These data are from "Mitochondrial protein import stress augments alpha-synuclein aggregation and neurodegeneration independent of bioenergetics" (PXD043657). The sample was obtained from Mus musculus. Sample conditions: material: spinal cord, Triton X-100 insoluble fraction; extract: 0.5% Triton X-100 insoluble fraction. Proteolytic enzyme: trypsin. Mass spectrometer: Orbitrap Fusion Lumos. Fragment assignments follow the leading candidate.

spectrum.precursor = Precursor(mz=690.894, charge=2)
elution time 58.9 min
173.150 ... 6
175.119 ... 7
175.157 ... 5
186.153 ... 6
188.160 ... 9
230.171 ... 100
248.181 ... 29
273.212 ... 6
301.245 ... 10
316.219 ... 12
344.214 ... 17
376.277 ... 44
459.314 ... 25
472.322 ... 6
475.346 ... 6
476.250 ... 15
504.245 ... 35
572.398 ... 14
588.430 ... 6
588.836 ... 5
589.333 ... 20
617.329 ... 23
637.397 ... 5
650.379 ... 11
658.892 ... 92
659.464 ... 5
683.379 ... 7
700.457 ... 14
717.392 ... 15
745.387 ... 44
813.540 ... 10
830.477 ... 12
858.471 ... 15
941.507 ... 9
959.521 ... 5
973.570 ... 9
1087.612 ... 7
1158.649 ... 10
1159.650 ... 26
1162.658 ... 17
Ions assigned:
ion	m/z
y1 +K[+229.1629]	376.28
b1 +[+229.1629]-N	344.21
b2 +C[+57.0215]	504.25
b3 +I	617.33
b4 +Q	745.39
b5 +L	858.47
y2-CH4SO	459.31
y3-CH4SO	572.40
y4-CH4SO	700.46
y5-CH4SO	813.54
y6-CH4SO	973.57
b6-CH4SO	941.51
a1	316.22
a2	476.25
a3	589.33
a4	717.39
a5	830.48
p-CH4SO²⁺	658.89
whole tag	230.17
Proposed peptide: [+229.1629]-NC[+57.0215]IQLM[+15.9949]K[+229.1629]
Confidence: 99%
Alternative assignments: n/a
Formula: C53[13C]8H107N13[15N]2O16S2 | Theoretical neutral mass: 1379.7671 Da | Bond coverage: 6 of 6 | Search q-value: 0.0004 | Source protein: Tripeptidyl-peptidase 2 (Tpp2, Q64514) | Residues: 1230-1236 | Order not shown by the fragments: none